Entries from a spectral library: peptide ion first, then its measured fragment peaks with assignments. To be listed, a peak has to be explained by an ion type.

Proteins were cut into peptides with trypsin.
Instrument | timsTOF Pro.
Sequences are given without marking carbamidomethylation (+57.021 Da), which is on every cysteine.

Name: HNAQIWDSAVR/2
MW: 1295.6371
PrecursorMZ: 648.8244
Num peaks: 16
252.106 5 b2
257.156 3 y2-NH3
306.118 3 b3-NH3
345.220 3 y3
432.254 26 y4
451.202 4 b4
536.294 9 a5
547.278 11 y5
564.283 6 b5
733.363 30 y6
846.457 6 y7
956.475 6 y8-H2O
974.498 7 y8
1045.539 24 y9
1159.580 25 y10
1296.638 100 precursor
Est. probability: 99%

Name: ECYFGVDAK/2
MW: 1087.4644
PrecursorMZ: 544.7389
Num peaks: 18
262.082 8 a2
272.067 11 b2-H2O
272.121 13 internal GVD
290.079 10 b2
304.165 6 internal FGV
315.162 7 y3-H2O
318.665 6 y6^2
333.174 45 y3
368.158 9 internal YFG
419.188 30 internal FGVD
432.249 8 y4
435.131 6 b3-H2O
471.256 7 y5-H2O
489.265 100 y5
618.322 17 y6-H2O
636.334 91 y6
799.394 50 y7
959.421 16 y8
Est. probability: 99%

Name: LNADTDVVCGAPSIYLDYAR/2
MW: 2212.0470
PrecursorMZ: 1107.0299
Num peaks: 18
403.142 1 internal ADTD
515.241 3 b5
524.246 3 y4
630.270 5 b6
712.321 2 b7-NH3
729.340 7 b7
800.396 13 y6
811.378 1 b8-NH3
828.409 12 b8
988.433 6 b9
1000.503 5 y8
1097.553 6 y9
1116.495 4 b11
1225.642 2 y11
1385.651 4 y12
1484.728 2 y13
1985.904 5 y18
2213.045 100 precursor
Est. probability: 98%